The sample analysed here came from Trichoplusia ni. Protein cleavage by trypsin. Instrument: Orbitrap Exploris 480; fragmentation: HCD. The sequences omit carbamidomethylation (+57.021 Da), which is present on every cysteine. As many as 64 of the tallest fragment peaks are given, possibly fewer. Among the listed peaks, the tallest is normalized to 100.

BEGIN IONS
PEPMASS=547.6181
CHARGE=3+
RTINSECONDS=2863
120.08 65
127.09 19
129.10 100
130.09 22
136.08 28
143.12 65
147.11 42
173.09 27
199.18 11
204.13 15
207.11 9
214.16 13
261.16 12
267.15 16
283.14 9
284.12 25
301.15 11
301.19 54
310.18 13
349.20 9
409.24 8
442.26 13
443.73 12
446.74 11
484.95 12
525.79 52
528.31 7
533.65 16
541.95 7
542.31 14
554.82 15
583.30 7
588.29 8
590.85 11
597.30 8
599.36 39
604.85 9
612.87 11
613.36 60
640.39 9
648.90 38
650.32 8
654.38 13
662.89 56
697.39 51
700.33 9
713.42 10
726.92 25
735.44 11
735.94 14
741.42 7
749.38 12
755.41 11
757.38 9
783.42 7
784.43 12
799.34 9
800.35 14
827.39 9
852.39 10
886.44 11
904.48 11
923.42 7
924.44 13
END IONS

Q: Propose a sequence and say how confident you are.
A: KLDVNNAHVDSFPGK
Conf.: 99%

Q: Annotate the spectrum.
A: 120.08 (imm F); 129.10 (y1-H2O); 130.09 (y1-NH3); 147.11 (y1); 204.13 (y2); 301.19 (y3); 443.73 (y8^2+); 446.74 (b8^2+); 541.95 (precursor-NH3^3+); 588.29 (b11-H2O^2+); 597.30 (b11^2+); 650.32 (y6); 700.33 (y13^2+); 749.38 (y7); 755.41 (b7); 886.44 (y8)

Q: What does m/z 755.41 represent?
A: m/z 755.41 = b7; the first 7 residues (KLDVNNA), charge 1+.

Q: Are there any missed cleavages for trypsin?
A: Missed after K1; count 1.